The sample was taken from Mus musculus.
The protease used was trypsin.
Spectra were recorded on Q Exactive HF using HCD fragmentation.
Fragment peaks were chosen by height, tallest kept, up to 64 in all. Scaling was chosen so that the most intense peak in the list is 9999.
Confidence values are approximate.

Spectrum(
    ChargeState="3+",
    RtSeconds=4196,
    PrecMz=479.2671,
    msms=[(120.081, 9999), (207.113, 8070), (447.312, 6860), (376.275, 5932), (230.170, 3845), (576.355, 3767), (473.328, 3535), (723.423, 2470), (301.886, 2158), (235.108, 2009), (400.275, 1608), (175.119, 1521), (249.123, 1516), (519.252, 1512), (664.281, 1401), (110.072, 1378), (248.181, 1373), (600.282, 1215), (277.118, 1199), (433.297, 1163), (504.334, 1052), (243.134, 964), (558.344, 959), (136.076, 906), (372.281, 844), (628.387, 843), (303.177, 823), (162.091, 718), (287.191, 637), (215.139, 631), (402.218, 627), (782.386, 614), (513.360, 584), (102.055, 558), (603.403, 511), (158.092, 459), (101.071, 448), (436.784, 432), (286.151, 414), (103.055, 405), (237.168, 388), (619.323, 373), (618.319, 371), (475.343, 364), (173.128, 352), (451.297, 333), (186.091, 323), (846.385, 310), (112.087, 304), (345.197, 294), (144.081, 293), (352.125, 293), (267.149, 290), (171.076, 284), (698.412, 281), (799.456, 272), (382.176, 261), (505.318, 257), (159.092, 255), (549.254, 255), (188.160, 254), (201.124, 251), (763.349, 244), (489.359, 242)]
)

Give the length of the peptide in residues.
It has 9 residues.

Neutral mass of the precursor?
1434.779 Da, where the mass equals 3 times (m/z − 1.00728).

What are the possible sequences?
[TMT6plex]-GDM[Oxidation]DVTVPK[TMT6plex]
P(correct): 99%

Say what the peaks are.
cleaved tag	230.170
y2 2+	237.168
b1	287.191
y1	376.275
b2	402.218
y2	473.328
b3	549.254
b4-CH4SO	600.282
b4	664.281
b5	763.349
b6-H2O	846.385

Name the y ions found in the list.
y1 and y2.